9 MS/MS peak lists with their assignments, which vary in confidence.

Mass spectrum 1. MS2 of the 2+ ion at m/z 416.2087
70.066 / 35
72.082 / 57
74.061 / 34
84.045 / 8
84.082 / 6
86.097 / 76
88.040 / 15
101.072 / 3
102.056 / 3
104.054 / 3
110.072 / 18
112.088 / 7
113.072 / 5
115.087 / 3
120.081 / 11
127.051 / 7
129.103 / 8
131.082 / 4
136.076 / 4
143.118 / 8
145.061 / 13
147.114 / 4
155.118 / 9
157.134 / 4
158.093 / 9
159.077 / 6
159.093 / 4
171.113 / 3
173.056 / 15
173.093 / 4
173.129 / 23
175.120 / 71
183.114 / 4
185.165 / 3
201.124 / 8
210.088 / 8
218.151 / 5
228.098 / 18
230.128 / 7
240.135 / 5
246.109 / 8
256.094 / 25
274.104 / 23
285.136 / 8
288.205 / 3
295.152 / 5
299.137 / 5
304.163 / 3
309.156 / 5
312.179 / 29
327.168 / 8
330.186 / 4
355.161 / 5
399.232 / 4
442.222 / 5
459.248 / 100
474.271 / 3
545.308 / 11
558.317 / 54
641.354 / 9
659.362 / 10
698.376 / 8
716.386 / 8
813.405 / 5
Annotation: y1 = 175.120; y2 = 312.179; y3 = 459.248; y4 = 558.317; y5 = 659.362; y5²⁺ = 330.186; y6 = 716.386; b2 = 173.056; b3 = 274.104; y1-NH3 = 158.093; y2-NH3 = 295.152; y3-NH3 = 442.222; y5-H2O = 641.354; y6-H2O = 698.376; b3-H2O = 256.094; b4-H2O = 355.161; a1 = 88.040; a2 = 145.061; a3 = 246.109; GT-CO internal = 131.082; GT internal = 159.077; TV-CO internal = 173.129; TV-H2O internal = 183.114; TV internal = 201.124; FH internal = 285.136; imm V = 72.082; imm T = 74.061; imm H = 110.072; imm R-NH3 = 112.088; imm F = 120.081
First choice: DGTVFHR, 99%

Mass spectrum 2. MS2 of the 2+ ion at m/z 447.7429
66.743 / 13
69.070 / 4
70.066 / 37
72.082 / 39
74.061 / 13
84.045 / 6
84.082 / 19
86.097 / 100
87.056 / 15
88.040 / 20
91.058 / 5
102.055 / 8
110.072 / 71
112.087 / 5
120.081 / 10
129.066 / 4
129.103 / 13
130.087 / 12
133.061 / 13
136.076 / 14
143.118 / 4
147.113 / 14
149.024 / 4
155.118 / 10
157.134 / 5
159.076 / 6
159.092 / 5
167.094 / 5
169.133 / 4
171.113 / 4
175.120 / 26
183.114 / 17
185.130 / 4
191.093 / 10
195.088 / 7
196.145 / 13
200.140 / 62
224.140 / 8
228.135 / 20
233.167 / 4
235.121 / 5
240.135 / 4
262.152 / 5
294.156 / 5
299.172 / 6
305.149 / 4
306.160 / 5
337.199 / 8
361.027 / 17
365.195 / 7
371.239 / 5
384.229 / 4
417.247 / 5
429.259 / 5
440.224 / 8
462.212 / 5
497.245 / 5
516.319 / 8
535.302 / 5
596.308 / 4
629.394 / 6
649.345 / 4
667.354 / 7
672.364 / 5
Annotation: y1 = 133.061; y4 = 440.224; y5 = 497.245; y6 = 596.308; y7 = 667.354; b2 = 228.135; b3 = 299.172; b7 = 649.345; a1 = 87.056; a2 = 200.140; AV-CO internal = 143.118; LA-CO internal = 157.134; GH-CO internal = 167.094; AV internal = 171.113; LA internal = 185.130; GH internal = 195.088; VGH internal = 294.156; AVGH internal = 365.195; imm V = 72.082; imm L/I = 86.097; imm H = 110.072
First choice: NLAVGHGLN, 75%

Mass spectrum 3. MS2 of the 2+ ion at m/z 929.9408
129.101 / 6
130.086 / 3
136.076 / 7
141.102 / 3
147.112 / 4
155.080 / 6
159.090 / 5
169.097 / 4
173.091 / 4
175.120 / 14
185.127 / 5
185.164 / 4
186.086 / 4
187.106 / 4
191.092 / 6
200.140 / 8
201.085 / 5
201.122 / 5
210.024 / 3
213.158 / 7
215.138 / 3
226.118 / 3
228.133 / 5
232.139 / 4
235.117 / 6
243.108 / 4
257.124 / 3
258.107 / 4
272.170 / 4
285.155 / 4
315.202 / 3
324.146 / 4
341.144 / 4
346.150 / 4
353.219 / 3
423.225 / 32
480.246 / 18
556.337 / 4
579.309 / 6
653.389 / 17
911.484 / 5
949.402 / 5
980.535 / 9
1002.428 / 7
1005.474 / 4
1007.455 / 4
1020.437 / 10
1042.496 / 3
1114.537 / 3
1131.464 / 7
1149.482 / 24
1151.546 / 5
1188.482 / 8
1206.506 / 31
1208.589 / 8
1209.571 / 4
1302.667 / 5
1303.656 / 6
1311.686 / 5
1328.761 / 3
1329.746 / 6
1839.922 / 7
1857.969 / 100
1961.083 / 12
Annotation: y5 = 556.337; y6 = 653.389; b2 = 235.117; b9 = 949.402; b10 = 1020.437; b11 = 1149.482; b12 = 1206.506; y2-H2O = 213.158; b3-H2O = 346.150; b10-H2O = 1002.428; b11-H2O = 1131.464; b12-H2O = 1188.482; AEG internal = 258.107; PQD internal = 341.144; PPLD internal = 423.225
First choice: HPEGPQDSTAEGPPLDVL, 90%

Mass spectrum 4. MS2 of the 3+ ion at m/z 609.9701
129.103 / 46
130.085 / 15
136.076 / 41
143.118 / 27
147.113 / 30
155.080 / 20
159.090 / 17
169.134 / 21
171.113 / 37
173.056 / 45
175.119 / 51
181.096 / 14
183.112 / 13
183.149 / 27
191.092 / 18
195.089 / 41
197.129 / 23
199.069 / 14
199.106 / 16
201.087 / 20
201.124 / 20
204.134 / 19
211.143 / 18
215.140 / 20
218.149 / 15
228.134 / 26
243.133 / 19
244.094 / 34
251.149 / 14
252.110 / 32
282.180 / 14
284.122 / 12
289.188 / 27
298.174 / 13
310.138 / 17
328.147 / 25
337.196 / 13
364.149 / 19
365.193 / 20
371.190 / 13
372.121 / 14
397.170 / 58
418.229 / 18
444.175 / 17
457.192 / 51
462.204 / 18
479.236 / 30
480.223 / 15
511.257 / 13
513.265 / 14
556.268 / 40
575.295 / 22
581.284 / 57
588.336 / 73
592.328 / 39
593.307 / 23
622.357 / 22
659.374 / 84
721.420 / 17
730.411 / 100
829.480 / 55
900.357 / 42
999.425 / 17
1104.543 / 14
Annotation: y1 = 147.113; y2 = 218.149; y3 = 289.188; y4 = 418.229; y6 = 588.336; y7 = 659.374; y8 = 730.411; y9 = 829.480; b2 = 173.056; b3 = 244.094; b5 = 444.175; b9 = 900.357; b10 = 999.425; y1-H2O = 129.103; y1-NH3 = 130.085; y2-NH3 = 201.124; AGLE internal = 371.190; PTEE internal = 457.192
First choice: DGAEAPTEEVVAAGLEAAK, 99%

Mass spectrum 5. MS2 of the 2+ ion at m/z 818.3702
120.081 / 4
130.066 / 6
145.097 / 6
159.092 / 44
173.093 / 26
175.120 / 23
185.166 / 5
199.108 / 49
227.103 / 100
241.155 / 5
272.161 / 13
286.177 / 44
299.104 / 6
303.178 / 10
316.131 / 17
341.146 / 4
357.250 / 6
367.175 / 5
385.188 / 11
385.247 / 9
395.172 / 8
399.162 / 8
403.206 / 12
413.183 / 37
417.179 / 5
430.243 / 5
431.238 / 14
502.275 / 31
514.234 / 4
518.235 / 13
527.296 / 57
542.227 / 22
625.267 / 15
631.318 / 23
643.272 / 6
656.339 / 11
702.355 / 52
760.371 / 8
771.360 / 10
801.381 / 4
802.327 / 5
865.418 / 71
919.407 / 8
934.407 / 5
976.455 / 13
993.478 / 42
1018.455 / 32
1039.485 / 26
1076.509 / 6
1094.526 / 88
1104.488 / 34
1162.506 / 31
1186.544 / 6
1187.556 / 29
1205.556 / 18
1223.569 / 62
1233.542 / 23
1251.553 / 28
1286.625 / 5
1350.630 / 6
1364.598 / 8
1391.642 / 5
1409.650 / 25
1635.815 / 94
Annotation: y1 = 175.120; y2 = 303.178; y3 = 431.238; y4 = 502.275; y5 = 631.318; y6 = 702.355; y7 = 865.418; y8 = 993.478; y9 = 1094.526; y10 = 1223.569; y11 = 1409.650; b2 = 227.103; b3 = 413.183; b4 = 542.227; b5 = 643.272; y8-NH3 = 976.455; y9-H2O = 1076.509; y10-H2O = 1205.556; y11-H2O = 1391.642; b3-H2O = 395.172; b5-H2O = 625.267; a2 = 199.108; a3 = 385.188; a4 = 514.234; WE internal = 316.131; WET internal = 417.179; imm W = 159.092
First choice: (+26.02)-EAWETQYAEAQQR, 90%

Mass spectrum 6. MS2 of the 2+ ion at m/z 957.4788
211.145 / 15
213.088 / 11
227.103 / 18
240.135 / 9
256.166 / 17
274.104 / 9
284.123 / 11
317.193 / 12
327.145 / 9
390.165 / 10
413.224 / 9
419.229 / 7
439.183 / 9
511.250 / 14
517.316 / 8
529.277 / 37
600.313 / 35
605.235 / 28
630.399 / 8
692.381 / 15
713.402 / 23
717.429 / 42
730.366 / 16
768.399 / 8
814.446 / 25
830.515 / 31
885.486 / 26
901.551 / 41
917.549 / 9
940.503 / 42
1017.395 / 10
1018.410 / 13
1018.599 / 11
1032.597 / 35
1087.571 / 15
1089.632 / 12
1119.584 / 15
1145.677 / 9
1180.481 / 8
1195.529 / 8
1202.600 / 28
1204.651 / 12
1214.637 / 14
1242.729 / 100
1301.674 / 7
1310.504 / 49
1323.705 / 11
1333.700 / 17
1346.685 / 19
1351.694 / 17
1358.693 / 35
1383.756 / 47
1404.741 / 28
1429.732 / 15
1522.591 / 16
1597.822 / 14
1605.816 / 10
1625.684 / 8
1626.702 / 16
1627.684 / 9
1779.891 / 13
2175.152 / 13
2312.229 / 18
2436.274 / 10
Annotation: y6 = 730.366; y8 = 940.503; y9 = 1087.571; y10 = 1202.600; y11 = 1301.674; y12 = 1358.693; y13 = 1429.732; y15 = 1597.822
First choice: VTDPAAGVDFPLPNGWTR at M+1, 90%

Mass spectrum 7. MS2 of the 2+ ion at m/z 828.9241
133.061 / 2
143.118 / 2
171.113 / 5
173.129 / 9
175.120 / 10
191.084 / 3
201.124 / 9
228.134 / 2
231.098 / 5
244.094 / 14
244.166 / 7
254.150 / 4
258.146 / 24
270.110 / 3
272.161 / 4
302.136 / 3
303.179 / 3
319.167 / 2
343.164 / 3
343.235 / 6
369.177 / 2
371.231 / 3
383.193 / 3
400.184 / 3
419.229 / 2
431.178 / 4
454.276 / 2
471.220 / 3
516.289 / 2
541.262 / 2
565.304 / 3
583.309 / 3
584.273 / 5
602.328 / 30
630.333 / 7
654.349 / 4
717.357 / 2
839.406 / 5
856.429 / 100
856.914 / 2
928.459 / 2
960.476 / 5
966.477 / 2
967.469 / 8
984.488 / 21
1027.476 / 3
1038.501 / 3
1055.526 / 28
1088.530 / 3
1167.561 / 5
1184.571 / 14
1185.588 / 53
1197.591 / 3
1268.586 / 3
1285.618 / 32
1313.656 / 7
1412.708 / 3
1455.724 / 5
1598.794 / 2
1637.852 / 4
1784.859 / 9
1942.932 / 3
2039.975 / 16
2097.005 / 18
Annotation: y1 = 175.120; y5 = 602.328; b8 = 984.488; b9 = 1055.526; b11 = 1197.591; y11-H2O = 1184.571; b8-H2O = 966.477; b9-NH3 = 1038.501; EAAA internal = 343.164
First choice: (+57.02)-QLRAEAEEAAAERR, 30%

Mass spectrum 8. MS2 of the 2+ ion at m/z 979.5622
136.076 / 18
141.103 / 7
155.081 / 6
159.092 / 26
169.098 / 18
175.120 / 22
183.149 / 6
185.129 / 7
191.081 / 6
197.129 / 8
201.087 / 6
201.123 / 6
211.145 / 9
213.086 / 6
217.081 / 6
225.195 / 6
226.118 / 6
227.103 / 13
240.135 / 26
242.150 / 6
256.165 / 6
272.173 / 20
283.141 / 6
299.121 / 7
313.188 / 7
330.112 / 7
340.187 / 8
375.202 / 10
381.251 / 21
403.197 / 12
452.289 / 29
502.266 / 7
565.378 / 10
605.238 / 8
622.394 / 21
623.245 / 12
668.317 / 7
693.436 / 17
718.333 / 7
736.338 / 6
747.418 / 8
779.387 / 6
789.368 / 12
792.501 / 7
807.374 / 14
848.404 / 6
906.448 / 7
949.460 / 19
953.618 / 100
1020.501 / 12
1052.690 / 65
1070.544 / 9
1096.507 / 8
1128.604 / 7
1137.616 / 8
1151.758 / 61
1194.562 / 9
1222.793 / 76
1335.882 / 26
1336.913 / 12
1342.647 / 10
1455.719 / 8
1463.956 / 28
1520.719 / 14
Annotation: y1 = 175.120; y9 = 953.618; y10 = 1052.690; y11 = 1151.758; y12 = 1222.793; y13 = 1335.882; y15 = 1463.956; b2 = 217.081; b6 = 623.245; b7 = 736.338; b8 = 807.374; b9 = 906.448; b3-H2O = 330.112; b6-H2O = 605.238; b7-H2O = 718.333; b8-H2O = 789.368; PL-CO internal = 183.149; AL internal = 185.129; VP internal = 197.129; LS internal = 201.123; PL internal = 211.145; GAL internal = 242.150; ALA internal = 256.165; GALA internal = 313.188
First choice: N(+0.98)TMFGALAVVPLSGVVLLR, 90%

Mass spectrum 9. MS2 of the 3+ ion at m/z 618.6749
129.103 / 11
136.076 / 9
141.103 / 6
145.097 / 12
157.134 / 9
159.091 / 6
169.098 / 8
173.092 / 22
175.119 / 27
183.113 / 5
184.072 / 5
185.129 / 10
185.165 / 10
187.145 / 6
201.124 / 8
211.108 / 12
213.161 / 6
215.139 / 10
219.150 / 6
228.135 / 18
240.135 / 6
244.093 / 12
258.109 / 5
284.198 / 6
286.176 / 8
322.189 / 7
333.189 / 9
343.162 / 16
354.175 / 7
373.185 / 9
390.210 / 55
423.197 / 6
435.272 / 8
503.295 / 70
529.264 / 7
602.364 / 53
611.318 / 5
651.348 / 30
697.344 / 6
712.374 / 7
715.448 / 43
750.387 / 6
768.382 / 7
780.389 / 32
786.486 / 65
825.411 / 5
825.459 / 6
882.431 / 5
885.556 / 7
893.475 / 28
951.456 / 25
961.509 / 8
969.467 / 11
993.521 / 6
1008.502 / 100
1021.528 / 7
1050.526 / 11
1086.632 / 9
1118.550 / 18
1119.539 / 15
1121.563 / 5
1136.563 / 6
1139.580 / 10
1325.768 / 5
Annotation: y1 = 175.119; y3 = 333.189; y4 = 390.210; y5 = 503.295; y6 = 602.364; y7 = 715.448; y8 = 786.486; y9 = 885.556; y12 = 1086.632; y15 = 1325.768; b2 = 173.092; b3 = 286.176; b6 = 529.264; b10 = 825.411; b11 = 882.431; b12 = 969.467; b14 = 1139.580; y4-NH3 = 373.185; b9-H2O = 750.387; b12-H2O = 951.456; b13-H2O = 1050.526; b14-H2O = 1121.563; a2 = 145.097; AP-CO internal = 141.103; AI-CO internal = 157.134; AP internal = 169.098; AI internal = 185.129; LV-CO internal = 185.165; LV internal = 213.161; IGG internal = 228.135; APA internal = 240.135; N(+0.98)GA internal = 244.093; VAL internal = 284.198
First choice: TAIN(+0.98)GAPAAGGSVALVIGGTR, 95%

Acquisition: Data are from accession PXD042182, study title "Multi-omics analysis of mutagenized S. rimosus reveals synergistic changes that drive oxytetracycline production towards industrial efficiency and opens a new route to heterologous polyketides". Sample: Streptomyces rimosus subsp. rimosus. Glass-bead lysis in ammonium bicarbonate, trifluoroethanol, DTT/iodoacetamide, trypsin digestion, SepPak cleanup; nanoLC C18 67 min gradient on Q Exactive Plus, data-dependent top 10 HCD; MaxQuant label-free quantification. Peptides were generated by digestion with trypsin. Peaks come from MaxQuant's processed lists, in which most multiply charged fragments are given as 1+.